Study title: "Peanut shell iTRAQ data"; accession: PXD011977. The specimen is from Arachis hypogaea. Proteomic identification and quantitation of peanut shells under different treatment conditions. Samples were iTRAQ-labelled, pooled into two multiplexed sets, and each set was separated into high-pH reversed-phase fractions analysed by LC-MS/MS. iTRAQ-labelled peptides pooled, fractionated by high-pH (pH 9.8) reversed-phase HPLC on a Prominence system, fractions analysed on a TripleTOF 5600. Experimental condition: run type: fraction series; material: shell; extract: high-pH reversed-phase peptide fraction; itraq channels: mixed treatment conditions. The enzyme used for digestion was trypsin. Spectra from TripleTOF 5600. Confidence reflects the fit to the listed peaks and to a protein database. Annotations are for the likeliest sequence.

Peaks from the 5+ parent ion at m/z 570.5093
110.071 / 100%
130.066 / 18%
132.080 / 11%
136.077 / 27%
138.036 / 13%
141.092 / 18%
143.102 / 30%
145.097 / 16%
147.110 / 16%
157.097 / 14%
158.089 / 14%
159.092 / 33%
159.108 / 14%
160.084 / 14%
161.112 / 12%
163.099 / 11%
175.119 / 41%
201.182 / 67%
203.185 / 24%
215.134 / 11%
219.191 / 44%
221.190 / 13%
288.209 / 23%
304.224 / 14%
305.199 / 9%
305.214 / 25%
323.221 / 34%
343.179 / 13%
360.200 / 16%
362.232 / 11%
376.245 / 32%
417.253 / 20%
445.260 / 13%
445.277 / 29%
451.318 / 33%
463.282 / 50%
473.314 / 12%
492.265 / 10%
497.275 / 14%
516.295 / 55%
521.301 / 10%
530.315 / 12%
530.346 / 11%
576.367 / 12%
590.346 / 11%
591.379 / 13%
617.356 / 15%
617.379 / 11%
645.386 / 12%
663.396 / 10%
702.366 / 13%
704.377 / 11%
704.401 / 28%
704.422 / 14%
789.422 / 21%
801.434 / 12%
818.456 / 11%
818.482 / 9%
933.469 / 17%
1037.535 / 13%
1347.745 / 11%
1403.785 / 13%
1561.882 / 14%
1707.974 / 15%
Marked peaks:
175.119: y1 +R
360.200: y3 +AN
516.295: y5 +GV
702.366: y6 +W
576.367: b3 +(+304.21)-LTG
1561.882: b9
521.301: b9^3+
158.089: y1-17
343.179: y3-17
591.379: int TGK(+304.21)
110.071: Imm-H
159.092: Imm-W
305.214: cleaved tag
Peptide candidates:
* (+304.21)-LTGK(+304.21)HETADIHTFSWGVANR (strong)
Modifications: an iTRAQ 8-plex tag on the N-terminus and an iTRAQ 8-plex tag on K4; Error: -4.9 ppm; Bonds covered: 6 of 19; Precursor neutral mass: 2847.510 Da; Stretches of unproven order: L1-G3, K4-D9, I10-S14, G16-V17, A18-N19